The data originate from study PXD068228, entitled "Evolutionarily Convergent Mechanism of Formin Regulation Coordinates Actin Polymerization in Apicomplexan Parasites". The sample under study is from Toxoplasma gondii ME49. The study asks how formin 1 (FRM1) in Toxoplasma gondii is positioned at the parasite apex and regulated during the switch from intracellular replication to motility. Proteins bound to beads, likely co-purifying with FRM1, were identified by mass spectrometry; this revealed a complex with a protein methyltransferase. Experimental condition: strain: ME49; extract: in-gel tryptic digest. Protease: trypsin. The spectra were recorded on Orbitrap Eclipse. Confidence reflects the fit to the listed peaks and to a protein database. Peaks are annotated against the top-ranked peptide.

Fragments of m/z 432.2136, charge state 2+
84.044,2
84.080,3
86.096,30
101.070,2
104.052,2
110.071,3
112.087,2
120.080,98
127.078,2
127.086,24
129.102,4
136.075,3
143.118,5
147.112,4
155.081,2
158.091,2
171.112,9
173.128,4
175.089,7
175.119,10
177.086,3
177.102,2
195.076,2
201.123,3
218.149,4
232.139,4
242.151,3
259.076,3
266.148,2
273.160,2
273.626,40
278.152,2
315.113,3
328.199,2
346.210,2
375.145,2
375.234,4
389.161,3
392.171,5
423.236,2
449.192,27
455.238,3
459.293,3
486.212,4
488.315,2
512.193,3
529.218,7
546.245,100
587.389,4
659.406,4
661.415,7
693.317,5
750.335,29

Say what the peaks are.
y(1) (175.119), y(2) (232.139), y(3) (392.171), y(4) (449.192), y(5) (546.245), y(5)^2+ (273.626), y(6) (693.317), y(7) (750.335), b(2) (171.112), y(1)-NH3 (158.091), y(3)-NH3 (375.145), y(5)-NH3 (529.218), a(2) (143.118), int PG-CO (127.086), int PG (155.081), int PGC[Carbamidomethyl] (315.113), immonium L/I (86.096), immonium R-NH3 (112.087), immonium F (120.080)

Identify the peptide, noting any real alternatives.
LGFPGC[Carbamidomethyl]GR
Confidence in the match: almost certain

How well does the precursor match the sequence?
The theoretical m/z is 432.2133, which gives an error of +0.8 ppm.